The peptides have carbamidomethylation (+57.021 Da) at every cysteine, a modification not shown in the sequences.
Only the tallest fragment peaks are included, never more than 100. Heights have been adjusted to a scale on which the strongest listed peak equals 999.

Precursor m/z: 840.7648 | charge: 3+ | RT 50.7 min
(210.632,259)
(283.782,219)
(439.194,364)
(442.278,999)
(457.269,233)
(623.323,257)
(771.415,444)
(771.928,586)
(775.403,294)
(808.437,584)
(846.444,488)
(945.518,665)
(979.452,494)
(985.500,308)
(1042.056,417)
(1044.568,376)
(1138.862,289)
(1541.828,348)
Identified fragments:
y7 775.403
y8 +A 846.444
y9 +V 945.518
y10 +V 1044.568
y15 1541.828
y15++ 771.415
b4 439.194
b6 +LA 623.323
b10 979.452
Proposed sequence: TAHELANNGAPEGTLVVADKQTAGR
Probability: 0.90
Lower-ranked matches: none
Mods: none; Monoisotopic mass: 2519.2728 Da; Precursor error: -0.1 ppm; Share of listed intensity explained: 49%; Cleavages seen: 7 of 24; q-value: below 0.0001; Observed mass: 2519.273 Da

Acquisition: Sample: Bacillus atrophaeus ATCC 9372. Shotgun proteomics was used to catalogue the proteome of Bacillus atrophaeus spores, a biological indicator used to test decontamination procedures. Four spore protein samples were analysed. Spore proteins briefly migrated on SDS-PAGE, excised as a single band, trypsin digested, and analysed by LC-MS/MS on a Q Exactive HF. Recorded for this sample: strain: ATCC 9372; material: spores; extract: SDS-PAGE single band, trypsin digest. Proteins were subjected to digestion with trypsin. Measured on Q Exactive HF.